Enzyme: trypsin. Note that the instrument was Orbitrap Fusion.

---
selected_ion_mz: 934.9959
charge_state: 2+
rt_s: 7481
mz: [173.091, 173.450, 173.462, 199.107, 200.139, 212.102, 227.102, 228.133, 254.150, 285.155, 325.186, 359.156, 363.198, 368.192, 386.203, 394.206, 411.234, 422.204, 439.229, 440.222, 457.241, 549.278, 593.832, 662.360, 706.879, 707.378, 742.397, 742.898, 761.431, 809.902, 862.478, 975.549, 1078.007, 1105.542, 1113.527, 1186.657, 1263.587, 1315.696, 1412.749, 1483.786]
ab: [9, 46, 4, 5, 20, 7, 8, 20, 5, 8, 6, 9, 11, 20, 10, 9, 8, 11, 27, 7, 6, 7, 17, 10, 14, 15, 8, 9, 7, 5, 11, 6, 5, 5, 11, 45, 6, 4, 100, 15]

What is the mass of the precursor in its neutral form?
Mass (neutral) 1867.977 Da, computed as (m/z − 1.00728) × 2.

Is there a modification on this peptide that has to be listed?
No reportable modification.

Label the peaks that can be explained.
y3 363.198, y4 549.278, y5 662.360, y6 761.431, y7 862.478, y10 1186.657, y10++ 593.832, y11 1315.696, y12 1412.749, y12++ 706.879, y13 1483.786, y13++ 742.397, b2 228.133, b3 285.155, b4 386.203, b5 457.241, b4-H2O 368.192, b5-H2O 439.229, a2 200.139, int(TA) 173.091, int(PE-CO) 199.107, int(PN) 212.102, int(PE) 227.102, int(PNL) 325.186, y12++ isotope 707.378, y13++ isotope 742.898

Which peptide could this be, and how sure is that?
  NLGTAPEPNLTVLWSTR [very strong]

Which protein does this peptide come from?
Formate acetyltransferase (pflB, A0AA41K558, Enterocloster citroniae), residues 351 to 367 (not unique: other genes encoding it, 2).

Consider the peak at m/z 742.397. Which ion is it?
The ion y13++ gives the peak at m/z 742.397; it corresponds to the last 13 residues (APEPNLTVLWSTR), charge 2+.

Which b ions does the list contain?
b2, b3, b4 and b5.

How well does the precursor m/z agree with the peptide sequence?
The theoretical m/z is 934.9969, which gives an error of -1.1 ppm.